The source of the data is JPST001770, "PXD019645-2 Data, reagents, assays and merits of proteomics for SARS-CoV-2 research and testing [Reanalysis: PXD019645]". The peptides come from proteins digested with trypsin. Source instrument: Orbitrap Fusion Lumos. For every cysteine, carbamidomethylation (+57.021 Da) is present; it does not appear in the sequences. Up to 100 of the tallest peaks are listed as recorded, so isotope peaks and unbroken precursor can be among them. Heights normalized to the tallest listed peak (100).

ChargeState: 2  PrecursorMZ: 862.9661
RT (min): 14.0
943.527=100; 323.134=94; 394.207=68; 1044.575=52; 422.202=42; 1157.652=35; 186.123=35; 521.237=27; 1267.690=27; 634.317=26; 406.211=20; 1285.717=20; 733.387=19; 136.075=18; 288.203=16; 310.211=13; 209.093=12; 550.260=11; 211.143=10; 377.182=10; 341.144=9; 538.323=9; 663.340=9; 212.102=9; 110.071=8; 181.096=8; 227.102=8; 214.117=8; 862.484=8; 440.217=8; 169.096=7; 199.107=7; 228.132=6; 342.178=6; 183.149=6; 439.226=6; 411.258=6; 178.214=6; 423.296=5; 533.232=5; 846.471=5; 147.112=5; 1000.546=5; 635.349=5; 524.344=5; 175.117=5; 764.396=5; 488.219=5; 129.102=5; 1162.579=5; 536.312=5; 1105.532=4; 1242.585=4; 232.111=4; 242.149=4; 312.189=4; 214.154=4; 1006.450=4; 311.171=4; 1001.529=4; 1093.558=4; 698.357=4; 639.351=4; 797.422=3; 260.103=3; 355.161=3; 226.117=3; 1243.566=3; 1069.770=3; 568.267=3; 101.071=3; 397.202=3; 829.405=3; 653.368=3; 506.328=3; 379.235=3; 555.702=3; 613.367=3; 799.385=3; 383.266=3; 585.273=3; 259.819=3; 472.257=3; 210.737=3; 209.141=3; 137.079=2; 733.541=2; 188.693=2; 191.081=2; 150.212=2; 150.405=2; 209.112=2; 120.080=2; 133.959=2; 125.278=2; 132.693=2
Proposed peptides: {"EPNVQLTPLVIDCVK": "secure"}
Chemical formula: C76H129N19O24S | Calculated monoisotopic mass: 1723.9179 Da | Error: -0.1 ppm | Backbone bonds with an ion: 12 of 14 | Neutral mass: 1723.918 Da | Stretches of unproven order: E1-P2, C13-V14
Assignments:
mz,ion
147.11,y(1)
406.21,y(3)
521.24,y(4)
634.32,y(5)
733.39,y(6)
846.47,y(7)
943.53,y(8)
1044.58,y(9)
1157.65,y(10)
1285.72,y(11)
227.10,b(2)
341.14,b(3)
440.22,b(4)
568.27,b(5)
129.10,y(1)-H2O
1267.69,y(11)-H2O
209.09,b(2)-H2O
323.13,b(3)-H2O
422.20,b(4)-H2O
550.26,b(5)-H2O
663.34,b(6)-H2O
764.40,b(7)-H2O
199.11,a(2)
183.15,int(PL-CO)
186.12,int(NV-CO)
211.14,int(PL)
212.10,int(PN)
214.12,int(NV)
214.15,int(QL-CO)
228.13,int(VQ)
232.11,int(CV-CO)
242.15,int(QL)
260.10,int(CV)
310.21,int(PLV)
311.17,int(PNV)
312.19,int(LTP)
342.18,int(NVQ)
411.26,int(TPLV)
423.30,int(PLVI)
439.23,int(PNVQ)
488.22,int(VIDC)
538.32,int(PLVID)
101.07,Imm-Q